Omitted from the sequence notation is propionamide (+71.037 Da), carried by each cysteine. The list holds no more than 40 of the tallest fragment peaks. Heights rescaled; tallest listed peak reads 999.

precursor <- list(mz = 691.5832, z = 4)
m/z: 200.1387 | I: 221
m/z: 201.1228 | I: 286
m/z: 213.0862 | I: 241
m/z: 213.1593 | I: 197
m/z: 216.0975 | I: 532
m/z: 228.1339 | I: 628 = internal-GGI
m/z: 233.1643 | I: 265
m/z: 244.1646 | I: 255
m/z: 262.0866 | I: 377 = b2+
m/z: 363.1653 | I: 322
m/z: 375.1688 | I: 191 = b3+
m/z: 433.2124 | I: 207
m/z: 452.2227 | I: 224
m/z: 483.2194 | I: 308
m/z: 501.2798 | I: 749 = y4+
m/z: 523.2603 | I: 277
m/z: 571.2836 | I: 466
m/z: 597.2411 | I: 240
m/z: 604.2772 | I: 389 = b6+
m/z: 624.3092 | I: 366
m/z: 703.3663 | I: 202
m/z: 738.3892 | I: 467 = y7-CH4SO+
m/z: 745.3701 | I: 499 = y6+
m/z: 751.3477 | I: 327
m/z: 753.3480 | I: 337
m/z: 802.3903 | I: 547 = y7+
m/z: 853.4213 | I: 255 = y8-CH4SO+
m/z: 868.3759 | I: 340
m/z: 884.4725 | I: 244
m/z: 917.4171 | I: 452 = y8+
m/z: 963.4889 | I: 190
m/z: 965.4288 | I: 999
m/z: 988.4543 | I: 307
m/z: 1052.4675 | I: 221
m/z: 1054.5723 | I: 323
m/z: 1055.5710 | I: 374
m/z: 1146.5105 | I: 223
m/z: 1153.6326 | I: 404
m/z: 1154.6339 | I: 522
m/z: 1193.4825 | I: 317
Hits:
#1 NM[Oxidation]ITGAAQMDGGILVVSATDGPM[Oxidation]PQTR, 90%
Modifications: oxidation on M2 and oxidation on M23; Matched intensity: 32%; Cleavages seen: 7 of 26; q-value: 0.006; Precursor neutral mass: 2762.304 Da; Residues the ladder does not order: N1-M2, T4-A6, A7-T19, P22-M23, P24-R27

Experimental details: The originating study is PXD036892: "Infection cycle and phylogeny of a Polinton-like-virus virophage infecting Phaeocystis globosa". Conditions of this sample: method: Q Exactive HF. Protease for the digest: trypsin. Fragmented using HCD.